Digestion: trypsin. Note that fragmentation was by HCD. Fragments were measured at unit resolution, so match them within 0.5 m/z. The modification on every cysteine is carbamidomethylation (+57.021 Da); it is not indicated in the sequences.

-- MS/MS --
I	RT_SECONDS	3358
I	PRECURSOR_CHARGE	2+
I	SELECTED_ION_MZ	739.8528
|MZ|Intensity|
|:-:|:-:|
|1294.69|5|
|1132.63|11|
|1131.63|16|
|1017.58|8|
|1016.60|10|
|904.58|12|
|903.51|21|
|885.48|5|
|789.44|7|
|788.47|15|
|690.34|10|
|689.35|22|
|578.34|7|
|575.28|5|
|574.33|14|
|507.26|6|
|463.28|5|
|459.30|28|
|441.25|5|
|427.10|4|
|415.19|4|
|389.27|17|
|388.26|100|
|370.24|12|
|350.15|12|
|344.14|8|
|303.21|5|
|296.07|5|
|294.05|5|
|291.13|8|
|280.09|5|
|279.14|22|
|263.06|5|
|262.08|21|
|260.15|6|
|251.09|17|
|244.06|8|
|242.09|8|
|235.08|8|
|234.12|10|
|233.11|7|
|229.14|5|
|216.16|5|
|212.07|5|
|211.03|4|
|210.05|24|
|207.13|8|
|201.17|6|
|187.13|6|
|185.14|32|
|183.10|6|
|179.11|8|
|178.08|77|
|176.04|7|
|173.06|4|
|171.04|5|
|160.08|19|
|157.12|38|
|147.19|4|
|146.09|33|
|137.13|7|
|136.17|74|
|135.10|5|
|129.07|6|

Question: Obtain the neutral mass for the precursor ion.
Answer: The neutral mass is 1477.691 Da, from (m/z − 1.00728) × 2.

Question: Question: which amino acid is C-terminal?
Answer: Lysine (K).

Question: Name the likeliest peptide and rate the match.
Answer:
* LAYDLDVDDAPGSK, probability 0.99

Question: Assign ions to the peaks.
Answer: 147.19 = y1, 234.12 = y2, 291.13 = y3, 388.26 = y4, 459.30 = y5, 574.33 = y6, 689.35 = y7, 788.47 = y8, 903.51 = y9, 1016.60 = y10, 1131.63 = y11, 1294.69 = y12, 185.14 = b2, 463.28 = b4, 129.07 = y1-H2O, 216.16 = y2-H2O, 370.24 = y4-H2O, 441.25 = y5-H2O, 885.48 = y9-H2O, 157.12 = a2, 136.17 = imm. Y, 389.27 = y4 13C, 575.28 = y6 13C, 690.34 = y7 13C, 789.44 = y8 13C, 904.58 = y9 13C, 1017.58 = y10 13C, 1132.63 = y11 13C

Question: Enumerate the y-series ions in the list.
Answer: y1, y2, y3, y4, y5, y6, y7, y8, y9, y10, y11 and y12.

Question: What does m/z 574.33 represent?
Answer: You are looking at y6 at m/z 574.33, which corresponds to the last 6 residues (DAPGSK), charge 1+.

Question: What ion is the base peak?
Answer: The ion observed at m/z 388.26 is y4. It represents the last 4 residues (PGSK), charge 1+.

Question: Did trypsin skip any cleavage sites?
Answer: None.